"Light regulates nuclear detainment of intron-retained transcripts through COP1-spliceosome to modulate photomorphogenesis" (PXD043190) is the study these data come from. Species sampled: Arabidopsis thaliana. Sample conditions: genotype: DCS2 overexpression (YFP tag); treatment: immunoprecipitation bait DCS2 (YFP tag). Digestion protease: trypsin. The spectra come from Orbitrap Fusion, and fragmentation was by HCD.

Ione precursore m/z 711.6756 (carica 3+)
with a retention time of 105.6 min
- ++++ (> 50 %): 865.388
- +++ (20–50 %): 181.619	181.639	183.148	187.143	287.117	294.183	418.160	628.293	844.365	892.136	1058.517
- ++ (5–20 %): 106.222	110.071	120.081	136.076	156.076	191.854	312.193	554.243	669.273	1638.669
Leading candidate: DGIMHDPVPITISEPIMMH [0.99]
Mass error: -2.6 ppm
Backbone bonds with an ion: 9 of 18
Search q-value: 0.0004
Observed mass: 2132.005 Da
Residues whose order the peaks leave open: D1-H5, P7-V8, P9-I10, T11-I12, S13-E14, P15-I16
Fragment annotation:
  156.08 y1
  287.12 y2
  418.16 y3
  628.29 y5
  844.37 y7
  1058.52 y9
  554.24 b5
  669.27 b6
  865.39 b8
  294.18 PVP internal
  312.19 PIT internal
  110.07 imm H